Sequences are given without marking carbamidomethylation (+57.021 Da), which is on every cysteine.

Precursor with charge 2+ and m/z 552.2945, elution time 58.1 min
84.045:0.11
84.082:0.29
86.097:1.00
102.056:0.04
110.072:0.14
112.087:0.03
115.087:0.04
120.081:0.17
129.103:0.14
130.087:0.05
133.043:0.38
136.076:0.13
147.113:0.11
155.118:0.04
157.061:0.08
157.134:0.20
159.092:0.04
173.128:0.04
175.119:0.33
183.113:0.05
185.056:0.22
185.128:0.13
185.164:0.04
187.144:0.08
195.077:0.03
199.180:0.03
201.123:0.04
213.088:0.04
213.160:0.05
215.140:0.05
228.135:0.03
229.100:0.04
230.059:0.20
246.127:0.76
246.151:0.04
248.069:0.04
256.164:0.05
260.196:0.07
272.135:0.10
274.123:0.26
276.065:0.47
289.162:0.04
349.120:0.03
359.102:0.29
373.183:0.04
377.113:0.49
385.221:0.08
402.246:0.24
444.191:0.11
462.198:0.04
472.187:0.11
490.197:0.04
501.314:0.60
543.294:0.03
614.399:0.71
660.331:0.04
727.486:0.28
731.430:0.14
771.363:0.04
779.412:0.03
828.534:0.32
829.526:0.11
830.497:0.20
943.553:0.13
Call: CDTLIVLNR - 90%
PTMs: only the fixed ones
Elemental formula: C46H82N14O15S
Calculated monoisotopic mass: 1102.5805 Da
Matched intensity: 58%
Backbone bonds with an ion: 8 of 8
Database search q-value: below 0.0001
Protein match: Cobyrinic acid a,c-diamide synthase (Pden_1306, A1B1L7)
Organism: Paracoccus denitrificans
Residues whose order the peaks leave open: none
Matched peaks: immonium L/I at 86.097, immonium R-NH3 at 112.087, a(1) at 133.043, y(1) at 175.119, IV-CO internal at 185.164, TL-CO internal at 187.144, IV internal at 213.160, TL internal at 215.140, LN internal at 228.135, a(2) at 248.069, y(2)-NH3 at 272.135, b(2) at 276.065, y(2) at 289.162, a(3) at 349.120, b(3)-H2O at 359.102, b(3) at 377.113, y(3)-NH3 at 385.221, y(3) at 402.246, b(4)-H2O at 472.187, b(4) at 490.197, y(4) at 501.314, parent-H2O++ at 543.294, y(5) at 614.399, y(6) at 727.486, y(7) at 828.534, y(8) at 943.553

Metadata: The sample was obtained from Paracoccus denitrificans PD1222. Sample conditions: strain: PD1222; material: cells; time: mid-exponential phase; extract: SDS lysate, tryptic peptides (SP3). Protein cleavage by trypsin. The measurements were made on Q Exactive.